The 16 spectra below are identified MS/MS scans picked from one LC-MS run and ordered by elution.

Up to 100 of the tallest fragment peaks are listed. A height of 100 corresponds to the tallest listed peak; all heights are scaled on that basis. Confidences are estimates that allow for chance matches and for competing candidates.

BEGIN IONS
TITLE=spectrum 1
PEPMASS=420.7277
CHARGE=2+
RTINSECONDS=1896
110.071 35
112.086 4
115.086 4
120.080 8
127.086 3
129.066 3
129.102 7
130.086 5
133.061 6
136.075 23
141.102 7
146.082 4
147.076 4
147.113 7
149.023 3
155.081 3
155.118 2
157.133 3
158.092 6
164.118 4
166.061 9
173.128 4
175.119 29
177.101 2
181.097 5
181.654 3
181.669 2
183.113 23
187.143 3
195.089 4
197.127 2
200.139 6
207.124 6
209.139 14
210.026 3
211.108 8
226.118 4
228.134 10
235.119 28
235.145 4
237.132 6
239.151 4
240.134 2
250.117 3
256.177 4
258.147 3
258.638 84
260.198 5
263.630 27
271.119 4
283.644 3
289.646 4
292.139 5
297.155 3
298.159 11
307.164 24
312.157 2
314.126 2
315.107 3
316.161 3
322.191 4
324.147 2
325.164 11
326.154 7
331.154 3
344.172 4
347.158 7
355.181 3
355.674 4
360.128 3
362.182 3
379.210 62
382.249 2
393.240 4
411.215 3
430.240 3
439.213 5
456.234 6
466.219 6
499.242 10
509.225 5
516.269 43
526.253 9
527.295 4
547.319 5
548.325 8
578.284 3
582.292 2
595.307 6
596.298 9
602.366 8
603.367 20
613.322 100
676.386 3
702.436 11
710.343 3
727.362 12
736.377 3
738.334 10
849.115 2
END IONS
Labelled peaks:
mz,ion
175.119,y1 +R
322.191,y2 +F
379.210,y3 +G
516.269,y4 +H
258.638,y4^2
613.322,y5 +P
307.164,y5^2
727.362,y6 +N
228.134,b2 +IN
158.092,y1-17
362.182,y3-17
499.242,y4-17
596.298,y5-17
710.343,y6-17
355.674,y6-17^2
211.108,b2-17
200.139,a2
195.089,HG internal
207.124,PH-28 internal
235.119,PH internal
292.139,PHG internal
439.213,PHGF internal
110.071,H immonium
112.086,R-17 immonium
120.080,F immonium
Suggested sequence: INPHGFR (99%)

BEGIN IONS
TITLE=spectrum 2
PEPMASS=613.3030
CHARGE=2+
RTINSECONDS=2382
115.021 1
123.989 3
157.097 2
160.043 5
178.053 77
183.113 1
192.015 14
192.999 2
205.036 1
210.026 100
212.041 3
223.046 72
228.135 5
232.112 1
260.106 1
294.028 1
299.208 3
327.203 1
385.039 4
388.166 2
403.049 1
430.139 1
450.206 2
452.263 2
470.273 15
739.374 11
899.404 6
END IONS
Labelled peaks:
mz,ion
470.273,y4
739.374,y7 +PGD
899.404,y8 +C(+57.02)
450.206,y8^2
157.097,b2 +VG
228.135,b3 +A
327.203,b4 +V
452.263,y4-18
299.208,a4
Suggested sequence: VGAVC(+57.02)PGDPTPR (90%)

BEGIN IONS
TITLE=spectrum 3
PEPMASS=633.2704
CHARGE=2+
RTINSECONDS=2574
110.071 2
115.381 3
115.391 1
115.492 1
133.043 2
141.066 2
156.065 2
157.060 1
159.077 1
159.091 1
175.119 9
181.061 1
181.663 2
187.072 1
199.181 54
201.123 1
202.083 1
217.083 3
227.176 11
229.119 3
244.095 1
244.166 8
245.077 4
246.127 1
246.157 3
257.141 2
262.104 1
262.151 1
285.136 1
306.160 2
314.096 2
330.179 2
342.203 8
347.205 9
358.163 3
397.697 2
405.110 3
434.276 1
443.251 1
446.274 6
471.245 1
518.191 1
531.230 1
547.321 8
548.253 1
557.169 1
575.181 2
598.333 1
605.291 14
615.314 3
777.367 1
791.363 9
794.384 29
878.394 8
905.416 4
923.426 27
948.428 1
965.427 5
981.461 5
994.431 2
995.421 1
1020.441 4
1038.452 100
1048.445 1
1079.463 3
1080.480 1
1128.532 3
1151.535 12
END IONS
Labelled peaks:
mz,ion
175.119,y1 +R
306.160,y2 +M
791.363,y6
878.394,y7 +S
965.427,y8 +S
1079.463,y10 +GG
187.072,b2 +AD
244.095,b3 +G
531.230,y4-17
159.077,a2
159.091,W immonium
Suggested sequence: ADGGSSWGNQMR (90%)
Probable second peptide in the scan: IIDEC(+57.02)STVTAR (2+), giving b2 227.176, y2 246.157, b3 342.203, y3 347.205, y4 446.274, b4 471.245, y5 547.321, y7 794.384, y8 923.426, y9 1038.452, y10 1151.535

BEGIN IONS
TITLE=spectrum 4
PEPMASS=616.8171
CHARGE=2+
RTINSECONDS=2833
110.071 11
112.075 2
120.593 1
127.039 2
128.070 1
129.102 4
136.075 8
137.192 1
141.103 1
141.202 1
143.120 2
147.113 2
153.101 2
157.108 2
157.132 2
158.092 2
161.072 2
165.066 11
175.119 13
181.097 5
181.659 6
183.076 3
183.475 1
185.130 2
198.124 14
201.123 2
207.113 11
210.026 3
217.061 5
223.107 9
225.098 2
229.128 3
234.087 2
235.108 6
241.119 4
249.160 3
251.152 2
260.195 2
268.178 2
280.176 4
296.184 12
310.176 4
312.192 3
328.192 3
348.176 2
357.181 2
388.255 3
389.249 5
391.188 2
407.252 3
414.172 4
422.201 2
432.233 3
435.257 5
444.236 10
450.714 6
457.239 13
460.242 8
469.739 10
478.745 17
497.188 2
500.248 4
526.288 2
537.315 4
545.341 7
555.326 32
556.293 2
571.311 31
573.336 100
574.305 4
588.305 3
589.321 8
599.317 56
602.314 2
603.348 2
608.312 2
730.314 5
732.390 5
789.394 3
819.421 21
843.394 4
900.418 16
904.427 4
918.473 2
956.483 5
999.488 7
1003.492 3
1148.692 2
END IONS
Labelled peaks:
mz,ion
175.119,y1 +R
389.249,y3 +TL
603.348,y5 +VD
732.390,y6 +E
819.421,y7 +S
956.483,y8 +H
478.745,y8^2
157.108,y1-18
158.092,y1-17
469.739,y8-18^2
249.160,a2
608.312,precursor-17^2
110.071,H immonium
136.075,Y immonium
Suggested sequence: YLHSEVDTLR (99%)
Probable second peptide in the scan: SFVGLDSHESR (2+), giving b2 235.108, y6 730.314, y7 843.394, y8 900.418, y9 999.488

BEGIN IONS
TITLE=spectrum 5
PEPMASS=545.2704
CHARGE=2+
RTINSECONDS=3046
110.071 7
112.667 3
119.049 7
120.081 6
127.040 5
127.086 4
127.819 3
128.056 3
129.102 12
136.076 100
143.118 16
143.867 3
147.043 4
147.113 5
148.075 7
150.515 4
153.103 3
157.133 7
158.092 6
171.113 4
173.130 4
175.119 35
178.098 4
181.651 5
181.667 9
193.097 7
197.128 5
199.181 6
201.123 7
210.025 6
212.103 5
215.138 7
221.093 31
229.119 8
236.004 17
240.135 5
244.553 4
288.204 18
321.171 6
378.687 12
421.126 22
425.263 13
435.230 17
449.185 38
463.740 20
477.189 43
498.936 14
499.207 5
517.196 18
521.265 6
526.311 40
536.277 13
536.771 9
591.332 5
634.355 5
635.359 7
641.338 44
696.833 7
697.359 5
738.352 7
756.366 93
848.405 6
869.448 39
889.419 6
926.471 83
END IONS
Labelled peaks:
mz,ion
175.119,y1 +R
288.204,y2 +L
425.263,y3 +H
526.311,y4 +T
641.338,y5 +D
321.171,y5^2
756.366,y6 +D
378.687,y6^2
869.448,y7 +L
435.230,y7^2
926.471,y8 +G
463.740,y8^2
221.093,b2 +YG
158.092,y1-17
738.352,y6-18
193.097,a2
143.118,GL-28 internal
171.113,GL internal
201.123,LD-28 internal
229.119,LD internal
110.071,H immonium
136.076,Y immonium
Suggested sequence: YGLDDTHLR (99%)

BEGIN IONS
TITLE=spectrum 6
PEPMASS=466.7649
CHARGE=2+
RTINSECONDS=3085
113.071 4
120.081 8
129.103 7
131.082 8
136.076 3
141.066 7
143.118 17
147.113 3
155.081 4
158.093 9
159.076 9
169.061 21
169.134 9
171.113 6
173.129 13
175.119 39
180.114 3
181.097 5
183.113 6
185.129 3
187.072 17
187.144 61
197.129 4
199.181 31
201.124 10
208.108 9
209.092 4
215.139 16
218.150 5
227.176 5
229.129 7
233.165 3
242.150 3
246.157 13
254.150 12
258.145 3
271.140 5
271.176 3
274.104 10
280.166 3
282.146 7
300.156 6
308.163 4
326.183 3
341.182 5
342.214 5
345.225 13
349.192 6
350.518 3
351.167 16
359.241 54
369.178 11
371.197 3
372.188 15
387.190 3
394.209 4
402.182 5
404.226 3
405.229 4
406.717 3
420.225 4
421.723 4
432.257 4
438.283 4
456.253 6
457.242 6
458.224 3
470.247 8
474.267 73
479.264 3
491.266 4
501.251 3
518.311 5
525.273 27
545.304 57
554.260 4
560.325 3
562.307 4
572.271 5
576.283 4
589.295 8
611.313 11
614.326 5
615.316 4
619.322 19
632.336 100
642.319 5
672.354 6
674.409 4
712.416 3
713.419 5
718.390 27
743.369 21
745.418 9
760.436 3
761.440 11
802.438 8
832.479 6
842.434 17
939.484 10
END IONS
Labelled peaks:
mz,ion
147.113,y1 +K
218.150,y2 +A
349.192,y3 +M
420.225,y4 +A
491.266,y5 +A
562.307,y6 +A
619.322,y7 +G
718.390,y8 +V
215.139,b2 +TL
129.103,y1-18
201.124,y2-17
197.129,b2-18
187.144,a2
Suggested sequence: TLVGAAAMAK (90%)
Probable second peptide in the scan: EGLSADLAR (2+), giving y1 175.119, b2 187.072, y2 246.157, b3 300.156, y3 359.241, b4 387.190, b5 458.224, y4 474.267, y5 545.304, y6 632.336, y7 745.418, y8 802.438

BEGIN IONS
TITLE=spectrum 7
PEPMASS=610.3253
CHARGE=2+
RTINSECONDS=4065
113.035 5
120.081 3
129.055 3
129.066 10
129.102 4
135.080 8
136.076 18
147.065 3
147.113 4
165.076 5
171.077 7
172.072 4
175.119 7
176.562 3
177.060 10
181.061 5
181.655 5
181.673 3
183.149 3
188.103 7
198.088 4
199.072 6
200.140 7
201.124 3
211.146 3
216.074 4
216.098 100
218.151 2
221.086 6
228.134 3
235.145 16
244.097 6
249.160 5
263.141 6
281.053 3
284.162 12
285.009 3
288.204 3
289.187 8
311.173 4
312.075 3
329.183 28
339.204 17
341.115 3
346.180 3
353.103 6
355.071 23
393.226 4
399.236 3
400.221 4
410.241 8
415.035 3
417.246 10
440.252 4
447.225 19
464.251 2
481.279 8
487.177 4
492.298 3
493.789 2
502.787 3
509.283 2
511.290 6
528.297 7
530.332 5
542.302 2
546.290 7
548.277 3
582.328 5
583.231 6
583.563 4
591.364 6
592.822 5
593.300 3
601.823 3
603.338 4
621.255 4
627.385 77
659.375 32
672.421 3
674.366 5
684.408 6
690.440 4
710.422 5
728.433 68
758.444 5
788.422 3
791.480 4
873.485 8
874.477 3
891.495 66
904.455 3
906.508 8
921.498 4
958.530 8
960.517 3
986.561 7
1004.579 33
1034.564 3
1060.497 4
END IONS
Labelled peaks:
mz,ion
175.119,y1 +R
393.226,y3 +AF
492.298,y4 +V
591.364,y5 +V
690.440,y6 +V
791.480,y7 +T
906.508,y8 +D
1034.564,y9 +Q
120.081,F immonium
Suggested sequence: ANQDTVVVAFR (90%)
Probable second peptide in the scan: TNLYTPLQAAK (2+), giving y1 147.113, b2 216.098, y2 218.151, y3 289.187, b3 329.183, y4 417.246, y5 530.332, y6 627.385, y7 728.433, y8 891.495, y9 1004.579

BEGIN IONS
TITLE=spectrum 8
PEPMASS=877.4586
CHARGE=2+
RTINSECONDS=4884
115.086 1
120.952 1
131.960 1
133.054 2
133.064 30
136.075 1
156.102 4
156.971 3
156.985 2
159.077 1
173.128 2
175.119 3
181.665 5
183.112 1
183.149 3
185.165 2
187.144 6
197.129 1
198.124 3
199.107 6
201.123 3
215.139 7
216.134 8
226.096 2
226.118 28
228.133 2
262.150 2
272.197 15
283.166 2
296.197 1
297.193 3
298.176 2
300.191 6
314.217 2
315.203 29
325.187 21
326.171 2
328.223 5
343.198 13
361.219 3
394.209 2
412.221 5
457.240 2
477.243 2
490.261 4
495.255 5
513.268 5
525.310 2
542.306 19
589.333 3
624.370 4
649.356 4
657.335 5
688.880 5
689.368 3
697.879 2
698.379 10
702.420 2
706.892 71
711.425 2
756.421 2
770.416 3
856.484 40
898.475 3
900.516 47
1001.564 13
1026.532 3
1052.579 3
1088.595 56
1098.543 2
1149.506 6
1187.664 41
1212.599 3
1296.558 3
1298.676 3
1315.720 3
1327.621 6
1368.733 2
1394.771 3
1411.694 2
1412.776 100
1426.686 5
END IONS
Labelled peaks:
mz,ion
175.119,y1 +R
542.306,y5
770.416,y7 +LD
898.475,y8 +Q
1026.532,y9 +Q
1327.621,y12 +DDA
1426.686,y13 +V
215.139,b2 +TL
328.223,b3 +L
1212.599,b11
197.129,b2-18
187.144,a2
Suggested sequence: TLLVDDAQQLDPQAAR (90%)

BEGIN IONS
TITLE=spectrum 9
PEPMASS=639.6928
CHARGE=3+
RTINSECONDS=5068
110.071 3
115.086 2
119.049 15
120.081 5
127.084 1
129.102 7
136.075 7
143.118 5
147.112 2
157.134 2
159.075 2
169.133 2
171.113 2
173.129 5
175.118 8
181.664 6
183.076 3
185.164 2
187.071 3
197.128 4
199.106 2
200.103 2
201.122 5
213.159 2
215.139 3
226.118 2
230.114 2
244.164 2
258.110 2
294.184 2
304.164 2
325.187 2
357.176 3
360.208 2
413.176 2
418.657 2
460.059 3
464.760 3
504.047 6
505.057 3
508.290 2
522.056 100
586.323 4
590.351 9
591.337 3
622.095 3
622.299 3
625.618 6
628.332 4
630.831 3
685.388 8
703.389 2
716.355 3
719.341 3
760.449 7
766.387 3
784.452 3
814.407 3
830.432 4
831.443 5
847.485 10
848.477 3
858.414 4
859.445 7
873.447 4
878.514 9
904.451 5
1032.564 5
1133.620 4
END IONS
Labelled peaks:
mz,ion
147.112,y1 +K
590.351,y6
760.449,y8 +GL
847.485,y9 +S
1032.564,y12 +GGA
1133.620,y13 +T
586.323,b6
685.388,b7 +V
784.452,b8 +V
129.102,y1-18
Suggested sequence: TKDAVAVVTGGASGLGLATTK (90%)

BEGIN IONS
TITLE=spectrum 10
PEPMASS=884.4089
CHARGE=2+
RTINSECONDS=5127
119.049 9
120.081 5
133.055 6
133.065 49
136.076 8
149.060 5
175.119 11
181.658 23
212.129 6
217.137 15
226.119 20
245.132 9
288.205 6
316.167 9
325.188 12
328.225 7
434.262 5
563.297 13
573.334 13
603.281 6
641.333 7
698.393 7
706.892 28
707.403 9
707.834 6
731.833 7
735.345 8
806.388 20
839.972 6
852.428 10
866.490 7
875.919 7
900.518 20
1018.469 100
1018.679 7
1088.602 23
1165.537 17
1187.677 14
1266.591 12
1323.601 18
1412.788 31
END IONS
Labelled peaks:
mz,ion
175.119,y1 +R
563.297,y5
735.345,y7 +GD
806.388,y8 +A
1018.469,y10 +PD
1165.537,y11 +F
1266.591,y12 +T
1323.601,y13 +G
245.132,b2 +ML
316.167,b3 +A
603.281,b6 +EGT
217.137,a2
120.081,F immonium
Suggested sequence: MLAEGTFPDAGDVAMSR (99%)

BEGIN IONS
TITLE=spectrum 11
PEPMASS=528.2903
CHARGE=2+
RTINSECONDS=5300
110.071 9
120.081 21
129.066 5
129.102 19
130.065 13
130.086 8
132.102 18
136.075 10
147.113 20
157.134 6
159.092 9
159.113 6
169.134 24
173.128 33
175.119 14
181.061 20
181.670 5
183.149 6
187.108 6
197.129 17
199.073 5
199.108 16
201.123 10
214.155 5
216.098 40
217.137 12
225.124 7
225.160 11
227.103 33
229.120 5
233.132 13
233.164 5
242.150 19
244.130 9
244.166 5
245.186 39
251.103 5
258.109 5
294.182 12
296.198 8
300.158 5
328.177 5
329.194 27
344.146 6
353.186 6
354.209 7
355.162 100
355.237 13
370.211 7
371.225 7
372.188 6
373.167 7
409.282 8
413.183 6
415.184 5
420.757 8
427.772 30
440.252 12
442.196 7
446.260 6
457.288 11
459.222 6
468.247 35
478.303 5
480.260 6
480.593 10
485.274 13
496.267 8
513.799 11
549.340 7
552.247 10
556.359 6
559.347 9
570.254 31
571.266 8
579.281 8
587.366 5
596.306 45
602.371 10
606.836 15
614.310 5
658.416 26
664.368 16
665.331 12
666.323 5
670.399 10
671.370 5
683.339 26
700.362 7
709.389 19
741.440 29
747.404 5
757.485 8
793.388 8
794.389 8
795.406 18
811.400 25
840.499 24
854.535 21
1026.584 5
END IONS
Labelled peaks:
mz,ion
132.102,y1 +L
245.186,y2 +L
216.098,b2 +SQ
442.196,b4 +PE
570.254,b5 +Q
683.339,b6 +I
811.400,b7 +Q
355.237,y3-18
199.073,b2-17
552.247,b5-18
665.331,b6-18
793.388,b7-18
794.389,b7-18 iso1
Suggested sequence: SQPEQIQLL (99%)
Probable second peptide in the scan: SLPVVLIADK (2+), giving y1 147.113, b2 201.123, y4 446.260, y5 559.347, y6 658.416, y7 757.485, y8 854.535

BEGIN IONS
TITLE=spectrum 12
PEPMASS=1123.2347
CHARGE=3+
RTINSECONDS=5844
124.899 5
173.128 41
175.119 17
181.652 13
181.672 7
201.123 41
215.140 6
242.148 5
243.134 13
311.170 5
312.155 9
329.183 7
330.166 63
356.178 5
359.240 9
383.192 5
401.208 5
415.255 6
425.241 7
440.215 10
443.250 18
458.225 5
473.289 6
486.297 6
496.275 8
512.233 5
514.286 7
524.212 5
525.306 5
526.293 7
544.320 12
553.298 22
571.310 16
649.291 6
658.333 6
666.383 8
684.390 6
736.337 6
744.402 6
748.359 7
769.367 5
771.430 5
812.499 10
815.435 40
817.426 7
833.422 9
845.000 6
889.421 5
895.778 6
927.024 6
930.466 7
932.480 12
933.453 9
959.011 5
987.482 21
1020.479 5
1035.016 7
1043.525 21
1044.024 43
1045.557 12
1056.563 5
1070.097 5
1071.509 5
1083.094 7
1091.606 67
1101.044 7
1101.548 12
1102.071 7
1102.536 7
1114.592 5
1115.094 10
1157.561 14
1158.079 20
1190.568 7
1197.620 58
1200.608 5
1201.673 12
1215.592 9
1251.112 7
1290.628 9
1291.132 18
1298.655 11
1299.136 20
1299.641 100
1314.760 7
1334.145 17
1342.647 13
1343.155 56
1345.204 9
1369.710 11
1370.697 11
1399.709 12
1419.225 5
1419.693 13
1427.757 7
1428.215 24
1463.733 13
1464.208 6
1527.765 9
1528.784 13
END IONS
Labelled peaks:
mz,ion
175.119,y1 +R
359.240,y3 +AI
473.289,y4 +N
544.320,y5 +A
744.402,y7 +AE
815.435,y8 +A
930.466,y9 +D
987.482,y10 +G
1197.620,y12 +PI
1298.655,y13 +T
1369.710,y14 +A
1527.765,y16 +GT
1043.525,y21^2
1101.044,y22^2 +D
1157.561,y23^2 +I
1299.136,y26^2 +PAD
1342.647,y27^2 +S
201.123,b2 +SL
330.166,b3 +E
443.250,b4 +L
514.286,b5 +A
571.310,b6 +G
684.390,b7 +L
771.430,b8 +S
1419.693,b14
1035.016,y21-17^2
1290.628,y26-17^2
1334.145,y27-17^2
312.155,b3-18
425.241,b4-18
496.275,b5-18
553.298,b6-18
666.383,b7-18
173.128,a2
415.255,a4
215.140,LE-28 internal
242.148,LAG internal
243.134,LE internal
329.183,AGLS internal
383.192,PIGD internal
512.233,PADID internal
649.291,PADIDH internal
1044.024,y21^2 iso1
1101.548,y22^2 iso1
1291.132,y26-17^2 iso1
Suggested sequence: SLELAGLSPADIDHVNAHGTATPIGDAAEANAIR (99%)

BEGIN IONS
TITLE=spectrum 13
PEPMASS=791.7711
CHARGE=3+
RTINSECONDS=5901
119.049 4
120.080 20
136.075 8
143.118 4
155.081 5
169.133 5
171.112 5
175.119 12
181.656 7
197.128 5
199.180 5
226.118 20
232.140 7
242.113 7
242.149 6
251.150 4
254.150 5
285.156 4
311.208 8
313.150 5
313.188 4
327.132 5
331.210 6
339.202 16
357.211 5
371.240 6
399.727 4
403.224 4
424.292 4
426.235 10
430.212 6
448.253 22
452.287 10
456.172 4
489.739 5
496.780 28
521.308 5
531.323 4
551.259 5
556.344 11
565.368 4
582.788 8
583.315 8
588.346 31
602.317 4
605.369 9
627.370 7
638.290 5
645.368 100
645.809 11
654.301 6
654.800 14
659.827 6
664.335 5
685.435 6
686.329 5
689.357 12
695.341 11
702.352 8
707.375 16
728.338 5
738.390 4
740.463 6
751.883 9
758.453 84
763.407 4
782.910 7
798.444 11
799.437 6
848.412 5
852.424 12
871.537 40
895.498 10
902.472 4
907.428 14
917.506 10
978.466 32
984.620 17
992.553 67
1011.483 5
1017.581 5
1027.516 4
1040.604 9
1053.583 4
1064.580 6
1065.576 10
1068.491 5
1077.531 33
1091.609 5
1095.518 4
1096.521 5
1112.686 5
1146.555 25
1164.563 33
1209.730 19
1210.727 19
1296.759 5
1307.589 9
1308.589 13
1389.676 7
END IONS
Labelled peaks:
mz,ion
175.119,y1 +R
232.140,y2 +G
331.210,y3 +V
531.323,y5 +TV
588.346,y6 +G
645.368,y7 +G
758.453,y8 +I
871.537,y9 +L
984.620,y10 +L
1112.686,y12 +GA
1209.730,y13 +P
605.369,y13^2
1296.759,y14 +S
664.335,b6
907.428,b9 +DGA
978.466,b10 +A
489.739,b10^2
1077.531,b11 +V
1164.563,b12 +S
582.788,b12^2
659.827,b14^2 +PG
1389.676,b15 +A
695.341,b15^2
751.883,b16^2 +L
1146.555,b12-18
143.118,AV-28 internal
155.081,PG internal
171.112,AV internal
226.118,PGA internal
242.113,SPG internal
242.149,QL internal
313.150,SPGA internal
339.202,PGAL internal
357.211,GTVV internal
452.287,PGALL internal
565.368,PGALLI internal
1210.727,y13 iso1
Suggested sequence: GEQLVHDGAAVSPGALLIGGTVVGR (99%)
Probable second peptide in the scan: LHLVDEPLFPDNEYTANIDR (3+), giving b2 251.150, y6 689.357, b6 707.375, y7 852.424, b8 917.506, b9 1064.580, y11 1307.589

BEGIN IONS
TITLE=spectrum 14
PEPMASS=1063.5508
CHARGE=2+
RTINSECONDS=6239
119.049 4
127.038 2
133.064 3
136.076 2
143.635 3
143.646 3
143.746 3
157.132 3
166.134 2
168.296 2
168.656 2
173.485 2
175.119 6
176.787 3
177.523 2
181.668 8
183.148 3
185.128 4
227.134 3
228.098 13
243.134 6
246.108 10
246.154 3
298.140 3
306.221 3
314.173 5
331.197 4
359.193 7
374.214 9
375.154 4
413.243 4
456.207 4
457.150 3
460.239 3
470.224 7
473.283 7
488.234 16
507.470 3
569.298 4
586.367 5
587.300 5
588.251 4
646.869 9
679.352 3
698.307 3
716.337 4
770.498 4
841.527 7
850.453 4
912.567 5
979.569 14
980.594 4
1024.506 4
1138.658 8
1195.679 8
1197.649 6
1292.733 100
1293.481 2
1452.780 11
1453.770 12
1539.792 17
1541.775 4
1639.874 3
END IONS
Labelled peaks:
mz,ion
175.119,y1 +R
246.154,y2 +A
374.214,y4 +GA
473.283,y5 +V
586.367,y6 +L
841.527,y9 +ALA
912.567,y10 +A
1138.658,y12 +PE
1195.679,y13 +G
1292.733,y14 +P
646.869,y14^2
1539.792,y16 +SC(+57.02)
246.108,b3 +SSA
359.193,b4 +L
488.234,b5 +E
587.300,b6 +V
228.098,b3-18
470.224,b5-18
569.298,b6-18
331.197,a4
460.239,a5
157.132,AL-28 internal
185.128,AL internal
243.134,LE internal
298.140,PEA internal
314.173,ALE internal
413.243,ALEV internal
Suggested sequence: SSALEVSC(+57.02)PGPEAALALVGAAR (99%)

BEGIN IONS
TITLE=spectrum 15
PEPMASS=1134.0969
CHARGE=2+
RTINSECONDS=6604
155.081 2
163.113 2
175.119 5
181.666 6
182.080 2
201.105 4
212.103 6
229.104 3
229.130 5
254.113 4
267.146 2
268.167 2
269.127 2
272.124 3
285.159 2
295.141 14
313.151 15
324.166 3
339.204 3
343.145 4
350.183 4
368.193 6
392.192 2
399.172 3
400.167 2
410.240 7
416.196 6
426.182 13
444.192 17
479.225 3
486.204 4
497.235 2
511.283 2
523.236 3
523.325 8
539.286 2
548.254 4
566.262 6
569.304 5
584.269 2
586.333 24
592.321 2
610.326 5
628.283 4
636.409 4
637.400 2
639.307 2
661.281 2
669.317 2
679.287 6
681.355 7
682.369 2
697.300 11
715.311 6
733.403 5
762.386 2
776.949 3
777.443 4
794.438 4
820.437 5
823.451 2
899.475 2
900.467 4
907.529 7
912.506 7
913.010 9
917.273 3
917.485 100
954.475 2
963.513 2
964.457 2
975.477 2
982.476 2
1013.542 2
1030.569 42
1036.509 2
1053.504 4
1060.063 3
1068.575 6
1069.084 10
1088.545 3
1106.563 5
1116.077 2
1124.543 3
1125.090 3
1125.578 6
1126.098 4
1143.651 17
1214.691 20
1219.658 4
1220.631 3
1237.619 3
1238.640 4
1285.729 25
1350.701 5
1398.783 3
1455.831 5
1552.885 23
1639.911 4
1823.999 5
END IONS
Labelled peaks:
mz,ion
175.119,y1 +R
586.333,y5
733.403,y6 +F
820.437,y7 +S
917.485,y8 +P
1030.569,y9 +L
1143.651,y10 +I
1214.691,y11 +A
1285.729,y12 +A
1455.831,y14 +GL
1552.885,y15 +P
776.949,y15^2
1639.911,y16 +S
1823.999,y18 +PS
912.506,y18^2
1068.575,y22^2
229.104,b2 +MP
343.145,b4 +GG
444.192,b5 +T
628.283,b7 +PS
715.311,b8 +S
982.476,b11 +PGL
1053.504,b12 +A
1124.543,b13 +A
1237.619,b14 +I
1350.701,b15 +L
569.304,y5-17
899.475,y8-18
900.467,y8-17
1013.542,y9-17
1060.063,y22-17^2
426.182,b5-18
523.236,b6-18
697.300,b8-18
964.457,b11-18
201.105,a2
416.196,a5
954.475,a11
1125.090,precursor-18^2
1125.578,precursor-17^2
155.081,PG internal
212.103,PGG internal
254.113,PSS-18 internal
268.167,PGL internal
272.124,PSS internal
313.151,PGGT internal
339.204,PGLA internal
410.240,PGLAA internal
497.235,PGGTPS internal
523.325,PGLAAI internal
539.286,PSSPGL internal
913.010,y18^2 iso1
1069.084,y22^2 iso1
Suggested sequence: MPGGTPSSPGLAAILPSFPSNLR (99%)

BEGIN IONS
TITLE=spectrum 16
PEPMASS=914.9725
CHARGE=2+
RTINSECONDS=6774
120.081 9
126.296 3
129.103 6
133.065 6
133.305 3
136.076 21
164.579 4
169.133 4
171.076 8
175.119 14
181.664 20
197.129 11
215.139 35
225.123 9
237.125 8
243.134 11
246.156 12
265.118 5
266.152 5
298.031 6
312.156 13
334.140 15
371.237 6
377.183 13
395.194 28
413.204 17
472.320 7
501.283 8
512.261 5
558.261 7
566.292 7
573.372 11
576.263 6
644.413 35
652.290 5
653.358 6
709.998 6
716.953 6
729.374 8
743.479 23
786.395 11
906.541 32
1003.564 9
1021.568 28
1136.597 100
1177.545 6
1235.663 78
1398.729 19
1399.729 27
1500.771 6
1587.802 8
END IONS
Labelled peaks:
mz,ion
175.119,y1 +R
246.156,y2 +A
472.320,y4 +LI
573.372,y5 +T
644.413,y6 +A
743.479,y7 +V
906.541,y8 +Y
1021.568,y9 +D
1136.597,y10 +D
1235.663,y11 +V
1398.729,y12 +Y
243.134,b2 +EL
1003.564,y9-18
225.123,b2-18
312.156,b3-18
413.204,b4-18
576.263,b5-18
215.139,a2
237.125,TY-28 internal
265.118,TY internal
136.076,Y immonium
1399.729,y12 iso1
Suggested sequence: ELSTYVDDYVATLIAR (99%)

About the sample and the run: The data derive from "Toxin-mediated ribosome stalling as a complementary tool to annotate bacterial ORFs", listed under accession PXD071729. Sampled organism(s): Mycobacterium tuberculosis H37Rv. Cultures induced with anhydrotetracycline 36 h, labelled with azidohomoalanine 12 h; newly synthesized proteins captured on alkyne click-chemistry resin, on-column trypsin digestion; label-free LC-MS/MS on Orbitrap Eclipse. Enzyme: trypsin. Run on Orbitrap Eclipse.